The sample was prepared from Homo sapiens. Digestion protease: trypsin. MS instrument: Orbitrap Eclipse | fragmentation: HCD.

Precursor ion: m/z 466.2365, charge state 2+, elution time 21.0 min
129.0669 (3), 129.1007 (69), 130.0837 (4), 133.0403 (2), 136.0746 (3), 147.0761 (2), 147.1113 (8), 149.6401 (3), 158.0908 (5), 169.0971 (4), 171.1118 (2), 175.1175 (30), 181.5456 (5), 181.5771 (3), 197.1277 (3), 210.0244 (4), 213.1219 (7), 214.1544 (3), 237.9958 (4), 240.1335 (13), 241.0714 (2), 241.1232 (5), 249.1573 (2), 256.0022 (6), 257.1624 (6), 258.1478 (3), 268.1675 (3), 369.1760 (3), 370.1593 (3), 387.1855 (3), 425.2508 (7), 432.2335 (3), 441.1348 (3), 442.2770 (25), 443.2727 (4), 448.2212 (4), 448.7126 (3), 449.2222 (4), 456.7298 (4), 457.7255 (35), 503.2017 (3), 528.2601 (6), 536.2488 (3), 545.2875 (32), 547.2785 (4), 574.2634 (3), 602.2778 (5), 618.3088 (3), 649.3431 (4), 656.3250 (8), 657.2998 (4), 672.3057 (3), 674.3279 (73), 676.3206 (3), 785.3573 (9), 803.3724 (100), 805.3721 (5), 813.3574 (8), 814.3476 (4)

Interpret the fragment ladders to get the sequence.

The uncharged mass of the precursor at m/z 466.2365 (2+) is 930.458 Da.

Series: y; read from: C-terminus; start: water plus a proton (19.018):
y1 175.1175: +156.0997 = R
y? 442.2770: +267.1595 = a gap, not read here
y? 545.2875: +103.0105 = C
y? 674.3279: +129.0404 = E
y? 803.3724: +129.0445 = E
Gap from the last y ion to MH+: 128.09 = K

From the N-terminus, the b series, with one proton (1.007) as its origin:
b2 258.1478: +257.1405 = a mass that would fit E + K, or R + T
b3 387.1855: +129.0377 = E

These singly charged ions give only part of the sequence: KEEC[gap 267.1595]R.

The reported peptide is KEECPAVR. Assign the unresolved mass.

267.1595 Da is PAV, whose residues add up to 267.158.
Its calculated mass is 930.459 Da, and the precursor gives 930.458.

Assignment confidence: near certain
Fragment assignments: y7 803.3724, y6 674.3279, p-NH3 2+ 457.7255, y5 545.2875, y1 175.1175, y4 442.2770, b2-H2O 240.1335, y7-H2O 785.3573, y6-H2O 656.3250, y4-NH3 425.2508, y2-NH3 257.1624, y5-NH3 528.2601, y1-NH3 158.0908, internal PA 169.0971, y6-NH3 657.2998, b2 258.1478, b3-NH3 370.1593, b3 387.1855, b3-H2O 369.1760, internal PAV 268.1675, internal AV 171.1118